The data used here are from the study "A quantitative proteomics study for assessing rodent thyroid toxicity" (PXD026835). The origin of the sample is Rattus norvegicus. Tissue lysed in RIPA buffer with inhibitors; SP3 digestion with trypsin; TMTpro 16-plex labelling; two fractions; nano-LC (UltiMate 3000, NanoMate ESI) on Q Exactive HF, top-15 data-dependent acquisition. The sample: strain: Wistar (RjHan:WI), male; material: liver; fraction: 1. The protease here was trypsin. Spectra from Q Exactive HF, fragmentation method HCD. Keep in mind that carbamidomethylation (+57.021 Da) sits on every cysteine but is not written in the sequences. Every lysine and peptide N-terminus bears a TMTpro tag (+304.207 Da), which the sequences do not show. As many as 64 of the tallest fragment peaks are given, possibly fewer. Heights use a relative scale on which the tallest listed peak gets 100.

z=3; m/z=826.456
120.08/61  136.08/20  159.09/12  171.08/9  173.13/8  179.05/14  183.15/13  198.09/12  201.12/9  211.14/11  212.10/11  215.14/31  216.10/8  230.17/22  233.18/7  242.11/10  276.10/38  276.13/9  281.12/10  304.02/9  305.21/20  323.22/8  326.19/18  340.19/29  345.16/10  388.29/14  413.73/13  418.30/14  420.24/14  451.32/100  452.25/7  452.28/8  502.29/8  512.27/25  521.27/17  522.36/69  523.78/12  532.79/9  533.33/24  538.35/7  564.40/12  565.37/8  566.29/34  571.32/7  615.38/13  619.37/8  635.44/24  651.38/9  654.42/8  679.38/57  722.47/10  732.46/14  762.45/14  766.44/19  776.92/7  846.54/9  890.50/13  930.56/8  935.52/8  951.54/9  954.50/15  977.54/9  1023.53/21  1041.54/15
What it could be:
#1 M[Oxidation]NLFQSITSALDNSLAK, secure, 99%
Calculated monoisotopic mass: 2476.3493 Da; Matched intensity: 53%; Bond coverage: 10 of 16; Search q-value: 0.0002; Organism: Rattus norvegicus; Order not fixed by the main ion series: F4-Q5, I7-L11, D12-N13
Peak annotations: 120.08 = imm F; 173.13 = internal SI-CO; 198.09 = internal QS-H2O; 201.12 = internal SI; 215.14 = internal IT; 216.10 = internal QS; 276.13 = internal FQ; 305.21 = intact tag; 451.32 = y1; 452.25 = b1; 502.29 = b2-CH4SO; 522.36 = y2; 566.29 = b2; 615.38 = b3-CH4SO; 635.44 = y3; 651.38 = a3; 679.38 = b3; 722.47 = y4; 762.45 = b4-CH4SO; 890.50 = b5-CH4SO; 951.54 = y6; 954.50 = b5; 977.54 = b6-CH4SO; 1023.53 = b6-H2O; 1041.54 = b6